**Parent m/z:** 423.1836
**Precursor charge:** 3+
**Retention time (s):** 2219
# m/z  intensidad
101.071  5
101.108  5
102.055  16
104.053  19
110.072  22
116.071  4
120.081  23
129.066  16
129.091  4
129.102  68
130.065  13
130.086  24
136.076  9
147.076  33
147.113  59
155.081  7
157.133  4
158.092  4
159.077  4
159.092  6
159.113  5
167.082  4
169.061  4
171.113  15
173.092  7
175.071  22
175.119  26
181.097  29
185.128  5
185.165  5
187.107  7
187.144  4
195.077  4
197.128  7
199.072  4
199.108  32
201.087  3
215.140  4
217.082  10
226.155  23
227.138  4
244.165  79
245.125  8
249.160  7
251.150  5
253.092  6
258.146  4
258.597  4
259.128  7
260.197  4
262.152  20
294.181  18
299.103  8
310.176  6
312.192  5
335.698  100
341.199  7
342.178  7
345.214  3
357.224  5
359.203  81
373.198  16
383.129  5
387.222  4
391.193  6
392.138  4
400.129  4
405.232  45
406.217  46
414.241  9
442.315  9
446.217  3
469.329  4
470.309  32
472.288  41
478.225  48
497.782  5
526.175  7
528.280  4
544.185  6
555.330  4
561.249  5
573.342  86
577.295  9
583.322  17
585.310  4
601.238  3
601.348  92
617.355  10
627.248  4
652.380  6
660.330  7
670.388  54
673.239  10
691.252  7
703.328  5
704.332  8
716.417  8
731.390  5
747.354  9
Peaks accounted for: 175.119 y(1), 262.152 y(2), 391.193 y(3), 478.225 y(4), 577.295 y(5), 253.092 b(2), 400.129 b(3), 544.185 b(5), 691.252 b(6), 158.092 y(1)-NH3, 245.125 y(2)-NH3, 526.175 b(5)-H2O, 627.248 b(6)-CH4SO, 673.239 b(6)-H2O, 102.055 E immonium, 104.053 M immonium, 110.072 H immonium, 120.081 F immonium
Likeliest peptide: DHM(+15.99)GSFVSESR
Probability: 90%
Next best: none close
Elemental formula: C51H78N16O20S | Precursor mass error: -0.7 ppm | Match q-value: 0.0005 | Order not shown by the fragments: D1-H2, G4-S5

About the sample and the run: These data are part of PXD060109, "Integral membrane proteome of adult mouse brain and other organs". Source organism: Mus musculus. The sample: genotype: wild type; material: kidney; extract: integral membrane fraction (carbonate-extracted); time: adult. The proteins were cleaved with trypsin.